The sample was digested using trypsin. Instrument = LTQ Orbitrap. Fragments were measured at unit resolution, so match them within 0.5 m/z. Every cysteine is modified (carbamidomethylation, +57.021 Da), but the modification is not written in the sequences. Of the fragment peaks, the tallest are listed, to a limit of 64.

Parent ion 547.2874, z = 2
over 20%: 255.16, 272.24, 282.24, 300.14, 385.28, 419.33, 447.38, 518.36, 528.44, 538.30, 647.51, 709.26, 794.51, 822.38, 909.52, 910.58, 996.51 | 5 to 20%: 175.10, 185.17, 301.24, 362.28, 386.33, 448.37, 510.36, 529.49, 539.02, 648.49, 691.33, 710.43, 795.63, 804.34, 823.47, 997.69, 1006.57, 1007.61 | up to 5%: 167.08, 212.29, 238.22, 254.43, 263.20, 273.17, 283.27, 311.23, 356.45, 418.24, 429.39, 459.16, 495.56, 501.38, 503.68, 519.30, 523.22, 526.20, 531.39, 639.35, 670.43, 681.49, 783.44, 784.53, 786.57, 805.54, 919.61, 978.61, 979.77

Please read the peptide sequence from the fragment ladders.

The 2+ precursor ion, m/z 547.2874, has neutral mass 1092.560 Da.

y ladder, read from the C-terminal end, beginning with water plus a proton (19.018):
y1 175.10: +156.08 = R
y2 272.24: +97.14 = P
y3 385.28: +113.04 = L/I
y5 647.51: +262.23 = possibly D + F, or D + M(+15.99), or M + M, or V + Y (order not shown)
y6 794.51: +147.00 = F
y7 909.52: +115.01 = D
y8 996.51: +86.99 = S
The last y ion falls 97.06 short of MH+, which corresponds to P

b series, N-terminal end first, starting from the mass of a proton (1.007):
b2 185.17: +184.16 = possibly A + L/I, or P + S (order not shown)
b3 300.14: +114.97 = D
b 709.26: +409.12 = residues left unassigned
b 822.38: +113.12 = L/I
b 919.61: +97.23 = P
(MH+ - H2O) less the final b ion: 155.95 = R

That gives PSDF<262.23>LPR; these steps do not settle the rest. Mass does not tell L from I, so L stands for either.

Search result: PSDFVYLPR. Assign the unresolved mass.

262.23 Da is VY, whose residues add up to 262.132.
The peptide's calculated mass is 1092.560 Da.

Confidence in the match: 99%
Fragment assignments:
y1 +R: 175.10
y2 +P: 272.24
y3 +L: 385.28
y5 +VY: 647.51
y6 +F: 794.51
y7 +D: 909.52
y8 +S: 996.51
b2 +PS: 185.17
b3 +D: 300.14
b6 +FVY: 709.26
b7 +L: 822.38
b8 +P: 919.61
y2-NH3: 255.16
y4-NH3: 531.39
y8-H2O: 978.61
b2-H2O: 167.08
b3-H2O: 282.24
b6-H2O: 691.33
b7-H2O: 804.34
parent-H2O++: 538.30
y3 isotope: 386.33
y5 isotope: 648.49
b6 isotope: 710.43
y6 isotope: 795.63
b7 isotope: 823.47
y7 isotope: 910.58
y8-H2O isotope: 979.77
y8 isotope: 997.69